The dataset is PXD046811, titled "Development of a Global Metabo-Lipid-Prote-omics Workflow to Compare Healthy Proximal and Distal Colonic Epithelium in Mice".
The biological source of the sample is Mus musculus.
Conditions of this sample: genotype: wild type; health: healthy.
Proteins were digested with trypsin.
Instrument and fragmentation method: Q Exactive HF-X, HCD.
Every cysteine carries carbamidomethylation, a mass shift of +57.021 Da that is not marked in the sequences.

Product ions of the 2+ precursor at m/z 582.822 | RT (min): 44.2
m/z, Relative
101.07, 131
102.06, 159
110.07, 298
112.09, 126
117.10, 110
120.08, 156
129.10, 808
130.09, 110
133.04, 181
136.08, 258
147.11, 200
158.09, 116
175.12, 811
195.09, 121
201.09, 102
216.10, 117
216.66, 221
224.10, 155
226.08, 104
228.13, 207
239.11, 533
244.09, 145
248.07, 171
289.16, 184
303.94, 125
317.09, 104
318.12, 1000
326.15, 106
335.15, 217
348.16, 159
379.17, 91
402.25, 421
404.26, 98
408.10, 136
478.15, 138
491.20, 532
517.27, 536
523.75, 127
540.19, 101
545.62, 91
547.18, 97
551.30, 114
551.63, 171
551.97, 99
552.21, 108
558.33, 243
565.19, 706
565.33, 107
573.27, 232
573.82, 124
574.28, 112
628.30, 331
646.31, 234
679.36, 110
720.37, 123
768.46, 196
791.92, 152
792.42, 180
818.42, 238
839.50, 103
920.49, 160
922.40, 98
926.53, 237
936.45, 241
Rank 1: THSAPLPNISK (99%)
Modifications: none
Calculated monoisotopic mass: 1163.6299 Da
Backbone bonds with an ion: 6 of 10
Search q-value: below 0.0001
Organism: Mus musculus
Order not shown by the fragments: T1-H2, P5-L6, P7-N8, I9-S10
Peak annotations:
147.11,y1
558.33,y5
768.46,y7
839.50,y8
926.53,y9
239.11,b2
326.15,b3
818.42,b8
129.10,y1-H2O
130.09,y1-NH3
379.17,b4-H2O
573.82,precursor-H2O++
110.07,Imm-H